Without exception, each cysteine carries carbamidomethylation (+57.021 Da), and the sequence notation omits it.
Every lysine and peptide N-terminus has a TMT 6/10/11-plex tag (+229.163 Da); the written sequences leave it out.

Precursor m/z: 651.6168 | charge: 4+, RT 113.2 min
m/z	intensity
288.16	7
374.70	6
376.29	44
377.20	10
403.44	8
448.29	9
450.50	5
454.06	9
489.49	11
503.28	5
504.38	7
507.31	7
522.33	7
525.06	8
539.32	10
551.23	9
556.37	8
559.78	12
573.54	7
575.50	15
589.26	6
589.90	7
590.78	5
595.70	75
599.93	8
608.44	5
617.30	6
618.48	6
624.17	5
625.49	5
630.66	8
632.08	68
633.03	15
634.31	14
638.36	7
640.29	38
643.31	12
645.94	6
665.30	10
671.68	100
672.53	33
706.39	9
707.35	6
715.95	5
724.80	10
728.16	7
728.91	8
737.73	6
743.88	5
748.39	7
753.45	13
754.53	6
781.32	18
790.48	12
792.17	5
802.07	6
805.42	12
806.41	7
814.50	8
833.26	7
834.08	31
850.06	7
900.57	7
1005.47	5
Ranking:
1. DVYVVTDQIPVFVTM(+15.99)FQK (prob. 99%)
Formula: C116[13C]8H193N23[15N]2O33S | Theoretical neutral mass: 2602.4122 Da | Explained intensity: 39% | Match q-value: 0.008 | Protein: Transmembrane glycoprotein NMB (GPNMB, Q14956) | Position in protein: 228-245 | Measured neutral mass: 2602.438 Da | Order not fixed by the main ion series: D1-V4, T6-D7, P10-F16
Explained peaks: 376.29: y1 | 377.20: y1 isotope | 403.44: b5 2+ | 504.38: y2 | 575.50: b8 2+ | 589.26: b3-H2O | 632.08: b9 2+ | 634.31: y3-NH3 | 671.68: y9 2+ | 706.39: b4 | 728.16: y10 2+ | 781.32: y4-NH3 | 792.17: y11 2+ | 805.42: b5 | 806.41: b5 isotope

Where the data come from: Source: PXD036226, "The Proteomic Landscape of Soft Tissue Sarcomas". Organism(s): Homo sapiens. Proteins were subjected to digestion with trypsin. The measurements used Orbitrap Fusion Lumos as the mass spectrometer and CID for fragmentation. Low-resolution MS/MS; allow 0.5 m/z on fragment masses.